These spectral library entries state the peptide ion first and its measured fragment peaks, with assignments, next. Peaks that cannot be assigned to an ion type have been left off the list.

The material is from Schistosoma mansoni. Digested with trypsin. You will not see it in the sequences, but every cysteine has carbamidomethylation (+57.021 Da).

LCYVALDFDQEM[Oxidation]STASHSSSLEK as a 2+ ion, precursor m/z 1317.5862
235.143, 10 = int. YV-CO
244.093, 5 = int. DQ
246.126, 9 = a2+
258.144, 6 = y2-H2O+
263.138, 14 = int. YV
274.121, 100 = b2+
276.155, 6 = y2+
296.106, 14 = int. CY-CO
300.155, 8 = int. ALD
324.100, 16 = int. CY
334.176, 16 = int. YVA
423.169, 32 = int. CYV
437.185, 67 = b3+
447.259, 6 = int. YVAL
476.271, 6 = y4+
494.204, 23 = int. CYVA
536.254, 18 = b4+
563.308, 14 = y5+
579.293, 12 = a5+
607.290, 15 = b5+
650.337, 30 = y6+
769.385, 6 = y7-H2O+
787.394, 36 = y7+
874.429, 34 = y8+
945.466, 24 = y9+
1046.518, 11 = y10+
1133.542, 19 = y11+
1280.576, 9 = y12+
1345.620, 10 = y13-CH4SO+
1473.681, 14 = y14-CH4SO+
1588.682, 11 = b13+
1652.719, 6 = y15+
1735.786, 11 = y16-CH4SO+
1799.788, 5 = y16+
1850.801, 37 = y17-CH4SO+
2034.927, 13 = y19-CH4SO+
Est. probability: 0.99